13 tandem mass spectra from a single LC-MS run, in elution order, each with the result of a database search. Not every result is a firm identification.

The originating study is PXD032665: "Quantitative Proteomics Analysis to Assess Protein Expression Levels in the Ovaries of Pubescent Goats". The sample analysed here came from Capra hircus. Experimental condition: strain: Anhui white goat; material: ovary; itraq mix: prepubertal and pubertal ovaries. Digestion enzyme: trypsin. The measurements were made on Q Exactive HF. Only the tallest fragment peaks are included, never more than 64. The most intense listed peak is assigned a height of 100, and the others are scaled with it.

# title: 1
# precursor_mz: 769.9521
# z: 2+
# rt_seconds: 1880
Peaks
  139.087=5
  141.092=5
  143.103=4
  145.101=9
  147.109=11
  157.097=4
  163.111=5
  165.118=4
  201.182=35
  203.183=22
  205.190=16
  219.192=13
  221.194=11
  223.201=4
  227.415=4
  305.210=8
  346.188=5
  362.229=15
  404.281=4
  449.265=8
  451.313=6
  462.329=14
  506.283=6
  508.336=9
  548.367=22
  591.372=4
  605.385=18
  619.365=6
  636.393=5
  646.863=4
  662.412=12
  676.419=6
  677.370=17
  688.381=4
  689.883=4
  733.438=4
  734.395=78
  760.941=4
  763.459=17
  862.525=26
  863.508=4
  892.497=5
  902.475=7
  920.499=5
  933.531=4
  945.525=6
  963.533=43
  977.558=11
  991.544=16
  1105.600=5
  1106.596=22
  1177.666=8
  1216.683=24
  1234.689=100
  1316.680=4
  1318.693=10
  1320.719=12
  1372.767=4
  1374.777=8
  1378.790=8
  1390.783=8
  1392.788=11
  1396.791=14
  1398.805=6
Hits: none found

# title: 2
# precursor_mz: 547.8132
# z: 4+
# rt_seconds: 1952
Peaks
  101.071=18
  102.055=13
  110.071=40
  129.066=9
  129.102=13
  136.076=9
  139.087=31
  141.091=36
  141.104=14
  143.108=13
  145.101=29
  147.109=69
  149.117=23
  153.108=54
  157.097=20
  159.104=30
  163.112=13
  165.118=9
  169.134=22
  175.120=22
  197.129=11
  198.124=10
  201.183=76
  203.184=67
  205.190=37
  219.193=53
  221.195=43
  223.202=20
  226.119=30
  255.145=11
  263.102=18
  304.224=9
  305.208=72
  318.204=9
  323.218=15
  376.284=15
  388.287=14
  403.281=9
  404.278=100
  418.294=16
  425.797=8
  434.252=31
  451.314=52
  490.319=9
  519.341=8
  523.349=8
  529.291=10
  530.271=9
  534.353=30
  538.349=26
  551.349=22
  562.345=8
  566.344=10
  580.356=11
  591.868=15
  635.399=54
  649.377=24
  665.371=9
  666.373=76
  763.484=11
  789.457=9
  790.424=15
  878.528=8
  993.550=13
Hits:
* [iTRAQ8plex]-VFDPQN[Deamidated]DK[iTRAQ8plex]PSK[iTRAQ8plex] - secure
Mods: an iTRAQ 8-plex tag on the N-terminus, deamidation on N6, an iTRAQ 8-plex tag on K8 and an iTRAQ 8-plex tag on K11
Stretches of unproven order: P4-Q5
Identified fragments: {"Q immonium": 101.071, "y3^2": 318.204, "a1": 376.284, "b1": 404.278, "y1": 451.314, "a2": 523.349, "y4^2": 534.353, "y2": 538.349, "b2": 551.349, "y5^2": 591.868, "y3": 635.399, "y6^2": 649.377, "b3": 666.373}

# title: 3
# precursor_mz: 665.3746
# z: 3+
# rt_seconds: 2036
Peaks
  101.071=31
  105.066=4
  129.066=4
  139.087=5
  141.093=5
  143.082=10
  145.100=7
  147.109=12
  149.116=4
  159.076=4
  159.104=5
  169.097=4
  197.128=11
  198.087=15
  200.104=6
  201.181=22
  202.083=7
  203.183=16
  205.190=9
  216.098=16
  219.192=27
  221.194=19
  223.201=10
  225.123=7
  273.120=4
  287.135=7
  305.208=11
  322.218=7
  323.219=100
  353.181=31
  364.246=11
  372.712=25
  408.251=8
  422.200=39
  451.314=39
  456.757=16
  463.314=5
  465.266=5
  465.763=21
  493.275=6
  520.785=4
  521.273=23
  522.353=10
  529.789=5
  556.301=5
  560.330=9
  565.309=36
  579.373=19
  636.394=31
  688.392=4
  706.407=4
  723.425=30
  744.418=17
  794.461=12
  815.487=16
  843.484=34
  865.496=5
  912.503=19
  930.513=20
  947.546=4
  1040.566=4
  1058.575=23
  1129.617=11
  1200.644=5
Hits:
* [iTRAQ8plex]-Q[Ammonia-loss]LQSVSQAAASGGAK[iTRAQ8plex] - outside chance
* [iTRAQ8plex]-QLQ[Ammonia-loss]SVSQAAASGGAK[iTRAQ8plex] - outside chance
Identified fragments for the first candidate: {"Q immonium": 101.071, "int ASG-H2O": 198.087, "int SGG": 202.083, "int ASG": 216.098, "int ASGG": 273.120, "int SQA": 287.135, "tag ion": 305.208, "y1": 451.314, "y2": 522.353, "y3": 579.373, "y4": 636.394, "y5-NH3": 706.407, "y5": 723.425, "b4": 744.418, "y6": 794.461, "a5": 815.487, "b5": 843.484, "y7": 865.496, "b6-H2O": 912.503, "b6": 930.513, "b7-H2O": 1040.566, "b7": 1058.575, "b8": 1129.617, "b9": 1200.644}

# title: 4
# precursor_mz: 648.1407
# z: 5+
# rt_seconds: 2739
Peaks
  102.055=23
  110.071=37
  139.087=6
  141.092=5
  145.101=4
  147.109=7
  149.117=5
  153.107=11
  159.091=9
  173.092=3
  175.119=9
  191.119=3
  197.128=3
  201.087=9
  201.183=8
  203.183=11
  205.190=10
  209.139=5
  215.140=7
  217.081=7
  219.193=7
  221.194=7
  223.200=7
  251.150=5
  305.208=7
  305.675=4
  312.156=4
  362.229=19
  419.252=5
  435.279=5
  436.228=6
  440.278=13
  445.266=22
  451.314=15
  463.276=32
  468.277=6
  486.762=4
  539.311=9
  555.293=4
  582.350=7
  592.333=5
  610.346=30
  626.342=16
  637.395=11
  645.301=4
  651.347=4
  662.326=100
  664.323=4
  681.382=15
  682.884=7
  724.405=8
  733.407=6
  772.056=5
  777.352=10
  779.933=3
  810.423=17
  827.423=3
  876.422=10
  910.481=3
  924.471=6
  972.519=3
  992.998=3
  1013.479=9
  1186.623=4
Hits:
* [iTRAQ8plex]-GTFAELSELHC[Propionamide]DK[iTRAQ8plex]LHVDPENFR - favoured
Identified fragments: {"E immonium": 102.055, "H immonium": 110.071, "int AE-CO": 173.092, "y1": 175.119, "int AE": 201.087, "int SE": 217.081, "int LH": 251.150, "int VDP": 312.156, "b1": 362.229, "a2": 435.279, "y3": 436.228, "b2-H2O": 445.266, "b2": 463.276, "a3": 582.350, "b3-H2O": 592.333, "b3": 610.346, "y5-NH3": 645.301, "y5": 662.326, "b4": 681.382, "y16^3": 772.056, "y6": 777.352, "y10^2": 779.933, "b5": 810.423, "y7": 876.422, "y12^2": 924.471, "y13^2": 992.998, "y8": 1013.479}

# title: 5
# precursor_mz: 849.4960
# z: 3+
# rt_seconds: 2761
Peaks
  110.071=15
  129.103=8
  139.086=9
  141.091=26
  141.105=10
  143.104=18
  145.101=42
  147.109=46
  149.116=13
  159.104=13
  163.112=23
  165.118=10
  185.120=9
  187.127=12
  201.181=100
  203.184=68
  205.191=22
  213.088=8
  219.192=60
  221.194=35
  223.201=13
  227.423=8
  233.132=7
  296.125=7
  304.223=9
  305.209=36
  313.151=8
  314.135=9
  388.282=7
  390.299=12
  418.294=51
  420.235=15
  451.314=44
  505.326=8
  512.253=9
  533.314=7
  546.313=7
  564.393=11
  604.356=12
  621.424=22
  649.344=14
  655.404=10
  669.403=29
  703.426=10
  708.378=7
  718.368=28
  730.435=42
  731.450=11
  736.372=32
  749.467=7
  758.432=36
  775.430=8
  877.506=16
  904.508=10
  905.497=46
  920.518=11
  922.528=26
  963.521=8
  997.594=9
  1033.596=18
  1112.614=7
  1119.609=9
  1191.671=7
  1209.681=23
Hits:
* [iTRAQ8plex]-LSD[Dehydrated]GVFK[iTRAQ8plex]PDTFQGLK[iTRAQ8plex] - favoured
* [iTRAQ8plex]-LS[Dehydrated]DGVFK[iTRAQ8plex]PDTFQGLK[iTRAQ8plex] - outside chance
Identified fragments for the first candidate: {"tag ion": 305.209, "int PDT": 314.135, "a1": 390.299, "b1": 418.294, "y1": 451.314, "b2": 505.326, "y2": 564.393, "y3": 621.424, "b7^2": 669.403, "a5": 730.435, "y4": 749.467, "b5": 758.432, "b9^2": 775.430, "a6": 877.506, "b6": 905.497, "b12^2": 963.521, "y6": 997.594, "y7": 1112.614, "y8-H2O": 1191.671, "y8": 1209.681}

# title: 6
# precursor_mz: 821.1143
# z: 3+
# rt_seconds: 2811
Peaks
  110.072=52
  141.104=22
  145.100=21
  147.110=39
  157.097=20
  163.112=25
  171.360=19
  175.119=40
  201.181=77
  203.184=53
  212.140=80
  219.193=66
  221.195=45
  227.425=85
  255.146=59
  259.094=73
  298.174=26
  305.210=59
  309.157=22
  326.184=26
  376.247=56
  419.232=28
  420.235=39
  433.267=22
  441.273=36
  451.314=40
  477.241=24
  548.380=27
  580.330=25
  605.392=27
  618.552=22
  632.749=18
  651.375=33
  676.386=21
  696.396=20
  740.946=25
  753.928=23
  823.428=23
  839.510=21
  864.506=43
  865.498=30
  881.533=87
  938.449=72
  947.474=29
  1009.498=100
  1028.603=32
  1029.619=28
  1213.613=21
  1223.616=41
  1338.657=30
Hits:
* [iTRAQ8plex]-AGFAGDDAPRAVFPSIVGRPR as its M+1 isotope - secure
Mods: an iTRAQ 8-plex tag on the N-terminus
Stretches of unproven order: G5-D6, P9-V12, P14-P20
Identified fragments: {"y1": 175.119, "y2-NH3": 255.146, "int PSI": 298.174, "b1": 376.247, "b2": 433.267, "y8^2": 441.273, "b3": 580.330, "b4": 651.375, "b6": 823.428, "y8-NH3": 864.506, "y8": 881.533, "b7": 938.449, "b8": 1009.498, "y9": 1028.603}

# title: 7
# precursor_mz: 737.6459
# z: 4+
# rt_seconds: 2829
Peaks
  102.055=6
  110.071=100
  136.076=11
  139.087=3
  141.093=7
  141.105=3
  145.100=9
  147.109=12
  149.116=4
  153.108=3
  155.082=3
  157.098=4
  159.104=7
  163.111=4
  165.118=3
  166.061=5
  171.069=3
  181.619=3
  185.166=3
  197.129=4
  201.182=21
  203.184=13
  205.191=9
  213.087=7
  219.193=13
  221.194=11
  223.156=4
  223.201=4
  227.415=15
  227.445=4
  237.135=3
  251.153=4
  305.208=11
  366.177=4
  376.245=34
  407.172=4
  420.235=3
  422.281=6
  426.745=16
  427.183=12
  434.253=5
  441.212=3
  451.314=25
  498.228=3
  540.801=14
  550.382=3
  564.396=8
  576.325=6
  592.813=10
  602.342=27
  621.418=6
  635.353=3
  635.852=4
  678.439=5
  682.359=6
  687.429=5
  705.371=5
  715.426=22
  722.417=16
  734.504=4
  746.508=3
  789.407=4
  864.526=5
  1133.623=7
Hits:
* [iTRAQ8plex]-APEIHLDAPDVDVHGPDWNLK[iTRAQ8plex] as its M+1 isotope - secure
Mods: an iTRAQ 8-plex tag on the N-terminus and an iTRAQ 8-plex tag on K21
Stretches of unproven order: P2-E3, L6-D7, P9-D10, V11-D12, G15-D17
Identified fragments: {"E immonium": 102.055, "H immonium": 110.071, "int GP": 155.082, "int PD": 213.087, "int VH": 237.135, "int HLD": 366.177, "b1": 376.245, "b5^2": 426.745, "int PDVD": 427.183, "y1": 451.314, "b7^2": 540.801, "y2": 564.396, "b8^2": 576.325, "b3": 602.342, "y8^2": 635.852, "y3": 678.439, "b10^2": 682.359, "a4": 687.429, "b4": 715.426, "b12^2": 789.407, "y4": 864.526, "y7": 1133.623}

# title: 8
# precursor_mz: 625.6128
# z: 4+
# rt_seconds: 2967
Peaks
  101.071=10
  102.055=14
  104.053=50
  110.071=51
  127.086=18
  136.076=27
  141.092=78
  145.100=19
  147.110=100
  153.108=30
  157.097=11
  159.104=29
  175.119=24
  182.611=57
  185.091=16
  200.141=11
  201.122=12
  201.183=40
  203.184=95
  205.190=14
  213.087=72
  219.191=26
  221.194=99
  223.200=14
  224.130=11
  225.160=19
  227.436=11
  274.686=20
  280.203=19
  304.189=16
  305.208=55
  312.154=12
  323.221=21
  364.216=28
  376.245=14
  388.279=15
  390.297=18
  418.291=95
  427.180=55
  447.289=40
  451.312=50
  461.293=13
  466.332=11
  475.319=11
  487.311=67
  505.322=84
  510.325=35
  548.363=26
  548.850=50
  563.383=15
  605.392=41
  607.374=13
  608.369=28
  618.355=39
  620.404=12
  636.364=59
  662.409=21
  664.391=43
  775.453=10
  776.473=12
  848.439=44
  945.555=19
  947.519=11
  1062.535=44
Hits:
* [iTRAQ8plex]-ISMPDVDLHM[Oxidation]K[iTRAQ8plex]GPK[iTRAQ8plex] as its M+3 isotope - secure
Mods: an iTRAQ 8-plex tag on the N-terminus, oxidation on M10, an iTRAQ 8-plex tag on K11 and an iTRAQ 8-plex tag on K14
Stretches of unproven order: P4-D5, L8-K11
Identified fragments: {"M immonium": 104.053, "H immonium": 110.071, "y2^2": 274.686, "tag ion": 305.208, "int PDV": 312.154, "a1": 390.297, "b1": 418.291, "int PDVD": 427.180, "y1": 451.312, "b2-H2O": 487.311, "b2": 505.322, "y2": 548.363, "y3": 605.392, "a3": 608.369, "b3-H2O": 618.355, "b3": 636.364, "y8^2": 775.453, "b5": 848.439, "b6": 947.519, "b7": 1062.535}

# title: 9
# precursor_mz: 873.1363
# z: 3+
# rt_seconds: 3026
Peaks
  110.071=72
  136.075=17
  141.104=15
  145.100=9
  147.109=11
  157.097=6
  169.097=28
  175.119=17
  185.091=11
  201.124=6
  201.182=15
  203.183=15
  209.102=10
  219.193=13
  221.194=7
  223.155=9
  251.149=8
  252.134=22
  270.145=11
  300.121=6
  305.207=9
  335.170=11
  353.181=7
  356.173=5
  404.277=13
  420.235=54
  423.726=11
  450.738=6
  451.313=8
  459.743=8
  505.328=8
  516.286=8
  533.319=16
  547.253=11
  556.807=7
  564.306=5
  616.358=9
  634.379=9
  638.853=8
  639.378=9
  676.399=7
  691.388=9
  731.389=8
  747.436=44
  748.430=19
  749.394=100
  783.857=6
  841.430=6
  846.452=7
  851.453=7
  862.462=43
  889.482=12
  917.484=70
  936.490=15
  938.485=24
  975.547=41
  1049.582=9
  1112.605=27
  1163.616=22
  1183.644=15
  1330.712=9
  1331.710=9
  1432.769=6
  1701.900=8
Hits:
* [iTRAQ8plex]-DLTDPAPATTFAHLDATTVLSR - probable
Mods: an iTRAQ 8-plex tag on the N-terminus
Stretches of unproven order: T3-D4, P7-T10, T17-S21
Identified fragments: {"H immonium": 110.071, "int PA-CO": 141.104, "int PA": 169.097, "y1": 175.119, "int TV": 201.124, "int AH": 209.102, "int HL-CO": 223.155, "int HL": 251.149, "int PAT-H2O": 252.134, "int PAT": 270.145, "int FAH": 356.173, "b1": 420.235, "a2": 505.328, "b2": 533.319, "y10^2": 556.807, "b3-H2O": 616.358, "y6": 676.399, "b4-H2O": 731.389, "y7": 747.436, "b4": 749.394, "b5": 846.452, "y8": 862.462, "b6": 917.484, "y9": 975.547, "y10": 1112.605, "y11": 1183.644, "y12": 1330.712, "y12 isotope": 1331.710}

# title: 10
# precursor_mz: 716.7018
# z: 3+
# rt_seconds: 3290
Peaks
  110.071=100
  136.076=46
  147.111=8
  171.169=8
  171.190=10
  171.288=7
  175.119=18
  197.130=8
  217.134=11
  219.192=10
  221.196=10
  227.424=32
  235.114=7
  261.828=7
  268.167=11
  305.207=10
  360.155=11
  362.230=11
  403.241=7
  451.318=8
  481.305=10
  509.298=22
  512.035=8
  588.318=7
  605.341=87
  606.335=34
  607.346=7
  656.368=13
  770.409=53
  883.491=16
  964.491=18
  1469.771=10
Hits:
* [iTRAQ8plex]-GFFNIYHPFDPVAYR as its M+1 isotope - secure
Mods: an iTRAQ 8-plex tag on the N-terminus
Stretches of unproven order: Y6-H7, P8-D10, P11-Y14
Identified fragments: {"H immonium": 110.071, "Y immonium": 136.076, "y1": 175.119, "int PFD": 360.155, "b1": 362.230, "a2": 481.305, "b2": 509.298, "y5-NH3": 588.318, "y5": 605.341, "b3": 656.368, "b4": 770.409, "b5": 883.491, "y8": 964.491}

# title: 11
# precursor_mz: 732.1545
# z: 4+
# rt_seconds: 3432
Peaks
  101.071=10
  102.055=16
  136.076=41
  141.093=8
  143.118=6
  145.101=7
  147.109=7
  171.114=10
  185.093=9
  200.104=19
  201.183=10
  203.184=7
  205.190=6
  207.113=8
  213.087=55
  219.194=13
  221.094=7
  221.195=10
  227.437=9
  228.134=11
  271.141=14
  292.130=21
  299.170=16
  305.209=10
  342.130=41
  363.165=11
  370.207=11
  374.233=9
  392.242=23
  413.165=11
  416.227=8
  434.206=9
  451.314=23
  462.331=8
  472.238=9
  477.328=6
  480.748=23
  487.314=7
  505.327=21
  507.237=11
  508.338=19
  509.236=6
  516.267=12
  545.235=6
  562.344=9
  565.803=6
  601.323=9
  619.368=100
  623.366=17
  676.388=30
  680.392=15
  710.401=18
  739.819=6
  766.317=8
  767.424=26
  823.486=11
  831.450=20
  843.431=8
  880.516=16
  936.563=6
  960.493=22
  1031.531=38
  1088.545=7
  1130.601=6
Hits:
* [iTRAQ8plex]-SINPDEAVAYGAAVQAAILSGD[Carbamidomethyl]K[iTRAQ8plex] - outside chance
Identified fragments: {"Q immonium": 101.071, "E immonium": 102.055, "Y immonium": 136.076, "int GAA": 200.104, "int QAA": 271.141, "int AYG": 292.130, "int AVQ": 299.170, "int PDE": 342.130, "int AYGA": 363.165, "int AAVQ": 370.207, "b1": 392.242, "int PDEA": 413.165, "y1": 451.314, "a2": 477.328, "b2-H2O": 487.314, "b2": 505.327, "b3": 619.368, "y2": 623.366, "y3": 680.392, "y4": 767.424, "b5": 831.450, "y5": 880.516, "b6": 960.493, "b7": 1031.531, "b8": 1130.601}

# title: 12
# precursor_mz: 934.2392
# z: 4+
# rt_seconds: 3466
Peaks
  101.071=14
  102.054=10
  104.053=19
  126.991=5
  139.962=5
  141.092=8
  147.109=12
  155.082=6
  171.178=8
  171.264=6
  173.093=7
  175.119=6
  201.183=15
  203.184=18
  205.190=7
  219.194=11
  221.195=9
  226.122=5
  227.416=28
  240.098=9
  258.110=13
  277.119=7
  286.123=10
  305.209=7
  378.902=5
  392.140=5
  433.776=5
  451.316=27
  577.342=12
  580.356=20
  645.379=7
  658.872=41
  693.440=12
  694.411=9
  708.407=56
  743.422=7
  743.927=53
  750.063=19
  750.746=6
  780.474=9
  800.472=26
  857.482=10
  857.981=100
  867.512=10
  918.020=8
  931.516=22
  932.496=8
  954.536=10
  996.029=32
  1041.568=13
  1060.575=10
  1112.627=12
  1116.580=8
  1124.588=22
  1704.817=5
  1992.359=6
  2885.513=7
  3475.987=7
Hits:
* [iTRAQ8plex]-EK[iTRAQ8plex]LC[Propionamide]YVALDFEQEMATAASSSSLEK[iTRAQ8plex] - favoured
Identified fragments: {"Q immonium": 101.071, "E immonium": 102.054, "M immonium": 104.053, "int AT-H2O": 155.082, "int AT": 173.093, "int FE": 277.119, "tag ion": 305.209, "b2^2": 433.776, "y1": 451.316, "b4^2": 577.342, "y2": 580.356, "b5^2": 658.872, "y3": 693.440, "b6^2": 708.407, "b7^2": 743.927, "y4": 780.474, "b8^2": 800.472, "b9^2": 857.981, "y5": 867.512, "b10^2": 931.516, "y6": 954.536, "b11^2": 996.029, "y7": 1041.568, "b13^2": 1124.588}

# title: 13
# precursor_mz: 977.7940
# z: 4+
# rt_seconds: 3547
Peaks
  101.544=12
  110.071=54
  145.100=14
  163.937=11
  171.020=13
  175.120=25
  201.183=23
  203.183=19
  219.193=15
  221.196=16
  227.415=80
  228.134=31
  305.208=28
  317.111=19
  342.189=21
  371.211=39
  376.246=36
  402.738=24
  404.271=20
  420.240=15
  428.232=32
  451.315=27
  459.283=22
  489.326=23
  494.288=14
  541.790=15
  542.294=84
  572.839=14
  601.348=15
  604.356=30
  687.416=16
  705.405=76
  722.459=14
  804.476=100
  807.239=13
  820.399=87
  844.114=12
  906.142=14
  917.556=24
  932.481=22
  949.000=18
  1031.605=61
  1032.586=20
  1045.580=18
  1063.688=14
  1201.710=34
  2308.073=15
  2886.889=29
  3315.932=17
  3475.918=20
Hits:
* [iTRAQ8plex]-AITDVINIGIGGSDLGPLMVTEALK[iTRAQ8plex]PYSSGGPR as its M+1 isotope - probable
Mods: an iTRAQ 8-plex tag on the N-terminus and an iTRAQ 8-plex tag on K25
Stretches of unproven order: T3-D4, I8-G9, I10-L18, M19-K25, P26-P32
Identified fragments: {"y1": 175.120, "int GIG": 228.134, "int GGSD": 317.111, "b1": 376.246, "b2": 489.326, "b4": 705.405, "b5": 804.476, "y8": 820.399, "b6": 917.556, "y15^2": 949.000, "b7": 1031.605, "y17-NH3^2": 1045.580, "b9": 1201.710}